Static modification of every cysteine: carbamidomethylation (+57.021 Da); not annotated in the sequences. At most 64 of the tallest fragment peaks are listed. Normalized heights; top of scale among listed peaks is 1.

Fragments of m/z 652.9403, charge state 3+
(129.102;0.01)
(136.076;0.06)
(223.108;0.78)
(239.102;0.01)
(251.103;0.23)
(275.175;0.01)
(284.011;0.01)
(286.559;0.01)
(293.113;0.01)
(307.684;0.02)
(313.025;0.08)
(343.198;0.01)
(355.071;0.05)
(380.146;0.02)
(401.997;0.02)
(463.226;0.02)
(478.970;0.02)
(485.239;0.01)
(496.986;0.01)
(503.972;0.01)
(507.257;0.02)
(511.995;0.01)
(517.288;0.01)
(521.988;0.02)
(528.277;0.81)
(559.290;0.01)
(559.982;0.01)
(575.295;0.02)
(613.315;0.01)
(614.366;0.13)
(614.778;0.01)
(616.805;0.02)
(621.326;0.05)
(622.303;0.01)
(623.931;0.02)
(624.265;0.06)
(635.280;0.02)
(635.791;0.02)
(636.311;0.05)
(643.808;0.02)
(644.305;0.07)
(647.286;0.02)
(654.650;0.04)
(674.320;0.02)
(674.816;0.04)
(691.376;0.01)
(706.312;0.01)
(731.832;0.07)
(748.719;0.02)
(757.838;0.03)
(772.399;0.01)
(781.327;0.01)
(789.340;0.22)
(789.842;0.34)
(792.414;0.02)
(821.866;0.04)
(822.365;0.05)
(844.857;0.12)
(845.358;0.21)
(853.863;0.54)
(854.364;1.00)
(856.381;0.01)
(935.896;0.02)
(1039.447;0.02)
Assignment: SYEDDDDM[+15.9949]DLQPNKQK
Probability: 99%
Modifications: oxidation on M8
Mass error: -3.3 ppm
Matched intensity: 70%
From protein: Mini-chromosome maintenance complex-binding protein (MCMBP, Q9BTE3)
Protein positions: 167-182
Neutral mass: 1955.799 Da
Stretches of unproven order: M8-Q11, P12-K14, Q15-K16
Interpreted peaks:
  129.102 y1-H2O+
  136.076 Imm-Y
  223.108 a2+
  251.103 b2+
  275.175 y2+
  293.113 int YE
  307.684 y5++
  380.146 b3+
  559.290 y9++
  614.366 y5+
  616.805 y10++
  623.931 y15+++
  674.320 y11++
  674.816 y11++ 13C
  731.832 y12++
  789.340 y13++
  789.842 y13++ 13C
  821.866 y14-CH4SO++
  822.365 y14-CH4SO++ 13C
  844.857 y14-H2O++
  845.358 y14-NH3++
  853.863 y14++
  854.364 y14++ 13C

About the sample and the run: The origin of the sample is Homo sapiens. Peptides were generated by digestion with trypsin. Fragmentation | HCD.